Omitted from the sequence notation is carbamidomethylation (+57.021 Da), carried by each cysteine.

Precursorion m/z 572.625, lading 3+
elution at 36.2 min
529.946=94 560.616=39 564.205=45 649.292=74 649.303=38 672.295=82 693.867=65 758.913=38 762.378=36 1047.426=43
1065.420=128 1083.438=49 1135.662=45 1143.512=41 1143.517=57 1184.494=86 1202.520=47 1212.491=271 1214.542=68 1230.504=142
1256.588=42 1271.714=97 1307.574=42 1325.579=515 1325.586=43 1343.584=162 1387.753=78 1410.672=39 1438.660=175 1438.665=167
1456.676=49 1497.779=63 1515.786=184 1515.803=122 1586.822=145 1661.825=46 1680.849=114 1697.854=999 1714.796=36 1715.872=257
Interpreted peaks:
1271.71: y(10)
693.87: y(11)++ +D
1515.79: y(12) +E
1586.82: y(13) +A
1083.44: b(9)
1230.50: b(10) +F
1343.58: b(11) +L
672.30: b(11)++
1456.68: b(12) +I
1497.78: y(12)-H2O
564.21: b(5)-H2O
1065.42: b(9)-H2O
1212.49: b(10)-H2O
1325.58: b(11)-H2O
1438.66: b(12)-H2O
1715.87: prec
Plausible peptides:
1. EAEDHTERDFLILK [high]
Modifications: none
Share of listed intensity explained: 50%
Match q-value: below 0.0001
Measured neutral mass: 1714.853 Da

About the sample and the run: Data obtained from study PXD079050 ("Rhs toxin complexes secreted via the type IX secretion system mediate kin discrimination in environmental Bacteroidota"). The origin of the sample is Chryseobacterium nematophagum. Sample details: material: culture supernatant (secreted proteins); time: overnight culture; extract: TCA precipitation. enzyme=trypsin. The instrument used was timsTOF HT.